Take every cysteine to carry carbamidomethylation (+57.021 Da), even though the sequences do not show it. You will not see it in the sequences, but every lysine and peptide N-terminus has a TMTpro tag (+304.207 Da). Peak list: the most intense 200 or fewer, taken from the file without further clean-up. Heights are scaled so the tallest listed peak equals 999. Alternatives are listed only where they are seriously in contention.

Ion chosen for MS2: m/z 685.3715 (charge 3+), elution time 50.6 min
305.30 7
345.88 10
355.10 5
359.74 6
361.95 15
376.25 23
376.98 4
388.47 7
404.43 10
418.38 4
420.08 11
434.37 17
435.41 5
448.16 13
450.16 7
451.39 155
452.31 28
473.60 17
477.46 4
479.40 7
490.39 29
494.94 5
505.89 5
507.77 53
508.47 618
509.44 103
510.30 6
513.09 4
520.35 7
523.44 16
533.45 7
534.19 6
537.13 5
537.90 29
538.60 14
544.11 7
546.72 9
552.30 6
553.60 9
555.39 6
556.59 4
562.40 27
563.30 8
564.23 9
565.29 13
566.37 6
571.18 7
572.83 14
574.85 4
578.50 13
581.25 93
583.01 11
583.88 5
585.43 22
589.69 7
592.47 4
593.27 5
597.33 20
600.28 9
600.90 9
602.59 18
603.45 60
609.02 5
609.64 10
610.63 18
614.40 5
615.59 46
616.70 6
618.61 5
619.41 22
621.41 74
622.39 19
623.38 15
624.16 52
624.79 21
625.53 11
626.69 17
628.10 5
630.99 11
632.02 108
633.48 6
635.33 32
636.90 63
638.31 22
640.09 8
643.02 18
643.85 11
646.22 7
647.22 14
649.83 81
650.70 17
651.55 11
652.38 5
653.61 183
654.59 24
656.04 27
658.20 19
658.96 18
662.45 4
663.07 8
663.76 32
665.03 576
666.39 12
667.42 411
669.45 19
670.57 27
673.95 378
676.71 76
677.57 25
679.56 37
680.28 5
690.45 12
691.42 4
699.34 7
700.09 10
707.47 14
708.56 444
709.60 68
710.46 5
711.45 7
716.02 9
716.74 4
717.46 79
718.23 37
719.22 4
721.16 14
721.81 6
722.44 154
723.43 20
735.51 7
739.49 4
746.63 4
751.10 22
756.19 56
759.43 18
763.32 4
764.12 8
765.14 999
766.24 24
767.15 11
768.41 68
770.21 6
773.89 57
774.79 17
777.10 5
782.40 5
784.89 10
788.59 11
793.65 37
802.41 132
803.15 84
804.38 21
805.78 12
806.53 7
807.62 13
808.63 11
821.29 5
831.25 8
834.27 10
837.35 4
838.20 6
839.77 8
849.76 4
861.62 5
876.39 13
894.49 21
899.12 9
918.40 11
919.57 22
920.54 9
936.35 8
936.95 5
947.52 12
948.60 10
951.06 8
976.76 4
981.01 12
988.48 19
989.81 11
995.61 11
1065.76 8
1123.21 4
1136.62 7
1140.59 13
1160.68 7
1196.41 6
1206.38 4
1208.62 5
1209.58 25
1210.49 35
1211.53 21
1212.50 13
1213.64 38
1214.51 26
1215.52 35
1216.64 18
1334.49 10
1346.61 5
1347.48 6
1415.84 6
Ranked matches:
1. ADAGPSGQGDSVSIGK (99%)
Modified residues: only the fixed ones | Molecular formula: C74[13C]14H146N20[15N]4O31 | Monoisotopic mass: 2053.0937 Da | Explained intensity: 54% | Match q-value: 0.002 | From protein: G protein-regulated inducer of neurite outgrowth 1 (GPRIN1, Q7Z2K8) | Residues: 559-574 | Measured neutral mass: 2053.093 Da
Matched peaks: b1 at 376.25; y1 at 451.39; y1 13C at 452.31; y2-18 at 490.39; y2 at 508.47; y2 13C at 509.44; b3 at 562.40; b3 13C at 563.30; b10(2+) at 581.25; y3-18 at 603.45; b4 at 619.41; y3 at 621.41; y3 13C at 622.39; b12-18(2+) at 665.03; b12(2+) at 673.95; y4 at 708.56; y4 13C at 709.60; b13(2+) at 717.46; b14-18(2+) at 765.14; b15(2+) at 802.41; y6 at 894.49

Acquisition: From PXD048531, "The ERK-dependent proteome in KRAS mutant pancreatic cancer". The sample was taken from Homo sapiens. The sample: material: cultured cells; health: pancreatic ductal adenocarcinoma (KRAS mutant); extract: total peptides (global proteome); multiplexed conditions: SCH772984 1 uM vs vehicle (DMSO), 1 h and 24 h; fraction: 15. Digestion protease: trypsin. Instrument: Orbitrap Fusion Lumos; fragmentation: CID. MS2 resolution: low (0.5 m/z tolerance).